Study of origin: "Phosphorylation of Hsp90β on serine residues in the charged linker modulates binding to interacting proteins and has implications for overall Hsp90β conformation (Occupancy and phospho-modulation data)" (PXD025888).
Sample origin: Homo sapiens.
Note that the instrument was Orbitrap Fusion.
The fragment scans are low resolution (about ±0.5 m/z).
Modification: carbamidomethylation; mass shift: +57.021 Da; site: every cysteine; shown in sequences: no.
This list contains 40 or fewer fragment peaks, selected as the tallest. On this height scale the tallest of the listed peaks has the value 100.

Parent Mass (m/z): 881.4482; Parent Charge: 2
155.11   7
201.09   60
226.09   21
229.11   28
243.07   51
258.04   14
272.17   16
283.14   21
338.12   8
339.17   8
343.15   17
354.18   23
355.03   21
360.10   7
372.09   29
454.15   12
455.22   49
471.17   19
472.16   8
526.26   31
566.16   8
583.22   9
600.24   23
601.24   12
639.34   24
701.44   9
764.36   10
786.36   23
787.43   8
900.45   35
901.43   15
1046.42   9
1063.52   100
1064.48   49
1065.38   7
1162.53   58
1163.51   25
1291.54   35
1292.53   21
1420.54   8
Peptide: DINQEVYNFLATAGAK[Label:13C(6)15N(2)] [high]
Modifications: a heavy SILAC label on K16
Molecular formula: C72[13C]6H120N18[15N]2O26
Theoretical neutral mass: 1760.8825 Da
Mass error: -0.3 ppm
Organism: Homo sapiens
Order not shown by the fragments: D1-I2
Interpreted peaks:
155.11   7 (y(1))
201.09   60 (a(2))
226.09   21 (y(2))
229.11   28 (b(2))
243.07   51 (unassigned)
258.04   14 (unassigned)
272.17   16 (unassigned)
283.14   21 (y(3))
338.12   8 (unassigned)
339.17   8 (unassigned)
343.15   17 (b(3))
354.18   23 (y(4))
355.03   21 (unassigned)
360.10   7 (unassigned)
372.09   29 (unassigned)
454.15   12 (b(4)-NH3)
455.22   49 (y(5))
471.17   19 (b(4))
472.16   8 (b(4) M+1)
526.26   31 (y(6))
566.16   8 (unassigned)
583.22   9 (b(5)-NH3)
600.24   23 (b(5))
601.24   12 (unassigned)
639.34   24 (y(7))
701.44   9 (y(13)-H2O++)
764.36   10 (unassigned)
786.36   23 (y(8))
787.43   8 (y(8) M+1)
900.45   35 (y(9))
901.43   15 (y(9) M+1)
1046.42   9 (y(10)-NH3)
1063.52   100 (y(10))
1064.48   49 (y(10) M+1)
1065.38   7 (unassigned)
1162.53   58 (y(11))
1163.51   25 (y(11) M+1)
1291.54   35 (y(12))
1292.53   21 (y(12) M+1)
1420.54   8 (unassigned)